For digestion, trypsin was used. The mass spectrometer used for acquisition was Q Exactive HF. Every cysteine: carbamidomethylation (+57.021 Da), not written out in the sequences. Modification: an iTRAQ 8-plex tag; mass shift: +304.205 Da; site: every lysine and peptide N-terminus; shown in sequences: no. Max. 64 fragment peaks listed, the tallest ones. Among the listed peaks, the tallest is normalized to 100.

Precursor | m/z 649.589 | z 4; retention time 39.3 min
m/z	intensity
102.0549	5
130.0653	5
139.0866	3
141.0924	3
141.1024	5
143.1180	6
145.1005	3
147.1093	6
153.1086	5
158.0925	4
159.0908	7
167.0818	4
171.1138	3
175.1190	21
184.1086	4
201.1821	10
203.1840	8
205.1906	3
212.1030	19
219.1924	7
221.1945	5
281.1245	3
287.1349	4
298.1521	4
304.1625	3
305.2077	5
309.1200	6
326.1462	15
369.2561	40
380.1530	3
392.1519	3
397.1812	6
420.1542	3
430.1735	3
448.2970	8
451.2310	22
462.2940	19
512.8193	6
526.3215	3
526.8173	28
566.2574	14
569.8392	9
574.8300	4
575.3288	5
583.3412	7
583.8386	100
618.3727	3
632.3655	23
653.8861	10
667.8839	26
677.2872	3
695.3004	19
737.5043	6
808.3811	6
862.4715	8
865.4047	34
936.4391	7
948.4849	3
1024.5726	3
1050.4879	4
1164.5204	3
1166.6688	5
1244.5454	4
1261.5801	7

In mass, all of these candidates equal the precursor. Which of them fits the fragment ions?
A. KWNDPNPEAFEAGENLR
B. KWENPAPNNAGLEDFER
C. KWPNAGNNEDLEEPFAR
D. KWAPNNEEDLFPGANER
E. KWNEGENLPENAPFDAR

KWENPAPNNAGLEDFER, listed as B.

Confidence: 99%
Interpreted peaks: 175.1190 is y(1); 304.1625 is y(2); 451.2310 is y(3); 566.2574 is y(4); 695.3004 is y(5); 808.3811 is y(6); 865.4047 is y(7); 936.4391 is y(8); 1050.4879 is y(9); 1164.5204 is y(10); 1261.5801 is y(11); 737.5043 is b(1); 369.2561 is b(1)^2+; 462.2940 is b(2)^2+; 526.8173 is b(3)^2+; 1166.6688 is b(4); 583.8386 is b(4)^2+; 632.3655 is b(5)^2+; 667.8839 is b(6)^2+; 158.0925 is y(1)-NH3; 287.1349 is y(2)-NH3; 677.2872 is y(5)-H2O; 1244.5454 is y(11)-NH3; 574.8300 is b(4)-H2O^2+; 575.3288 is b(4)-NH3^2+; 143.1180 is internal-GL-CO; 171.1138 is internal-GL; 184.1086 is internal-NP-CO; 212.1030 is internal-NP; 326.1462 is internal-PNN; 397.1812 is internal-APNN; 430.1735 is internal-WEN; 102.0549 is imm(E); 159.0908 is imm(W)